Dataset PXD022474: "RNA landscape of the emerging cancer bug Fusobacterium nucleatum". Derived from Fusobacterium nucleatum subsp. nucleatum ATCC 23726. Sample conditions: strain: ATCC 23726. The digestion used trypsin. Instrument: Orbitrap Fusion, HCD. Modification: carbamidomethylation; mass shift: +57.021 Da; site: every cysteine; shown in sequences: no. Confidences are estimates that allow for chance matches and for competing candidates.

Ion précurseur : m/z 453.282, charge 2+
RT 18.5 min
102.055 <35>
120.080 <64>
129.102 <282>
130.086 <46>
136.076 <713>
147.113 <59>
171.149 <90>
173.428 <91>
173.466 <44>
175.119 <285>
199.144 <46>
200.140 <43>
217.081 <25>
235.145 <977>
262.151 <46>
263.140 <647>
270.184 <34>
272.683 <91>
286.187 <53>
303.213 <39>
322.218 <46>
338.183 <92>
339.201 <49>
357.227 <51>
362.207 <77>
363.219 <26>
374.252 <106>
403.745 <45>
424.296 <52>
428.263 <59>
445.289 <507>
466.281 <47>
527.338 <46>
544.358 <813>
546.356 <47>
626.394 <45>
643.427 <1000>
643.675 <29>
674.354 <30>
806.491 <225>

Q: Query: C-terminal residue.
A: R = arginine.

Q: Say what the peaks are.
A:
mz,ion
175.119,y1
303.213,y2
374.252,y3
445.289,y4
544.358,y5
272.683,y5^2+
643.427,y6
322.218,y6^2+
806.491,y7
403.745,y7^2+
263.140,b2
362.207,b3
286.187,y2-NH3
357.227,y3-NH3
428.263,y4-NH3
626.394,y6-NH3
235.145,a2
171.149,int VV-CO
199.144,int VV
200.140,int AK
270.184,int VVA
136.076,immonium Y

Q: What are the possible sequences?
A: VYVVAAKR (0.99)

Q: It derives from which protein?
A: Acetyl-CoA C-acetyltransferase (atoB, D5RE94), residues 4 to 11.

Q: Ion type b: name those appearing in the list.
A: b2 and b3.

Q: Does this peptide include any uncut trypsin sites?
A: The number of missed sites is 1: after K7.

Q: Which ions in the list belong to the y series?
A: y1, y2, y3, y4, y5, y6 and y7.